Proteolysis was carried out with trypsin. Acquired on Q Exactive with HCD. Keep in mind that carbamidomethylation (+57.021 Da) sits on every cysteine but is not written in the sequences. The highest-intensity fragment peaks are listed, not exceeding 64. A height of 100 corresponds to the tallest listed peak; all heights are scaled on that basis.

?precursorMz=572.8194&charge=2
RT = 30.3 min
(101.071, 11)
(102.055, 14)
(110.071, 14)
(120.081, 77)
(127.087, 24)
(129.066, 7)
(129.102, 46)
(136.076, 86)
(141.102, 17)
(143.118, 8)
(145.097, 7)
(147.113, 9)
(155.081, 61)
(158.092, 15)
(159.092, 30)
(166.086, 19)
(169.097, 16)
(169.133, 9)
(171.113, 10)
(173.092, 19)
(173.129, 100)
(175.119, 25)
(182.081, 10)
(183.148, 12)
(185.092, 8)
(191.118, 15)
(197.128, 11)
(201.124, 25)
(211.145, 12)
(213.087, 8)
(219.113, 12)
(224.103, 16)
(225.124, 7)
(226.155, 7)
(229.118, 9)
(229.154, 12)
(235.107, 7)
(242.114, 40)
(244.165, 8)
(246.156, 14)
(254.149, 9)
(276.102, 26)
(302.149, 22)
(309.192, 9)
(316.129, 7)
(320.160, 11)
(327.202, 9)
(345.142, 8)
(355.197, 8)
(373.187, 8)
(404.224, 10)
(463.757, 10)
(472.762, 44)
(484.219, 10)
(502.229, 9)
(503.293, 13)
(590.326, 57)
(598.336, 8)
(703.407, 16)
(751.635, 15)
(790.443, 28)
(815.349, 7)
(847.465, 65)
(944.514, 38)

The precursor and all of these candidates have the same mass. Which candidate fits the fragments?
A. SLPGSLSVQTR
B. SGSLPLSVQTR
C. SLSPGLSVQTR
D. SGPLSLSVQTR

A (SLPGSLSVQTR). b and y ions matched to peaks: 11 for A, 5 for B, 8 for C and 8 for D.

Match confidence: 0.99
Assigned peaks: {"175.119": "y1", "404.224": "y3", "503.293": "y4", "590.326": "y5", "703.407": "y6", "790.443": "y7", "847.465": "y8", "944.514": "y9", "472.762": "y9++", "201.124": "b2", "355.197": "b4", "158.092": "y1-NH3", "463.757": "y9-H2O++", "173.129": "a2", "327.202": "a4", "224.103": "PGS-H2O internal", "242.114": "PGS internal", "101.071": "imm Q"}